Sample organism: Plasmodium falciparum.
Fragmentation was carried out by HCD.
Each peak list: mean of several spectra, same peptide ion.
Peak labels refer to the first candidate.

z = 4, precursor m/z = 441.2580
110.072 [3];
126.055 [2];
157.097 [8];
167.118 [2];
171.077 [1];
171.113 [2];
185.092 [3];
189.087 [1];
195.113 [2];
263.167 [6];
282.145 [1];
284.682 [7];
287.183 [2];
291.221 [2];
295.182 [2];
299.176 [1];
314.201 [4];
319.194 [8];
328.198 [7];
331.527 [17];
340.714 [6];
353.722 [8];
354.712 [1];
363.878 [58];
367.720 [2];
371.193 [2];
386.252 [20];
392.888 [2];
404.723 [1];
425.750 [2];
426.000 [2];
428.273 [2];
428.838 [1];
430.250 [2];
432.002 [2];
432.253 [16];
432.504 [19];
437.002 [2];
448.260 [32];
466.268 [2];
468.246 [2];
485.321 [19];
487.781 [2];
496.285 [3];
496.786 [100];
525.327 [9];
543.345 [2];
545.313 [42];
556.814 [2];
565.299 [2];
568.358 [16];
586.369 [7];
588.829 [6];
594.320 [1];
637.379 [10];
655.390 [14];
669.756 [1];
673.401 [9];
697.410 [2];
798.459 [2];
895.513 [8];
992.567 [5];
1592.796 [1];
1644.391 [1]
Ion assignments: y8++ = 496.786; y9+++ = 363.878; y9++ = 545.313; y7++ = 448.260; b3 = 386.252; b4 = 485.321; y8+++ = 331.527; b5-H2O = 568.358; b6-H2O = 655.390; b6 = 673.401; y3 = 525.327; y7 = 895.513; int. SP-CO = 157.097; b5 = 586.369; y3++ = 263.167; y10++ = 588.829; y8 = 992.567; immonium H = 110.072; int. SP = 185.092; int. PP = 195.113; y2 = 428.273; y5 = 697.410; y10+++ = 392.888; int. PPTTA = 468.246; int. PTTA = 371.193; parent-NH3++++ = 437.002; b2 = 287.183; y6 = 798.459; y8-H2O++ = 487.781; int. PP-CO = 167.118; int. PPPTTA = 565.299; int. AV = 171.113; int. SPP = 282.145; int. TS = 189.087; y7+++ = 299.176; int. TS-H2O = 171.077
Interpretation: [+144.1021]-AAVVTSPPPTTAPHK[+144.1021] [99%]
Modifications: an iTRAQ 4-plex tag on the N-terminus and an iTRAQ 4-plex tag on K15
Chemical formula: C74[13C]6H132N20[15N]2O22
Intensity explained: 78%
Bond coverage: 11 of 14
Residues whose order the peaks leave open: A1-A2, T11-A12, H14-K15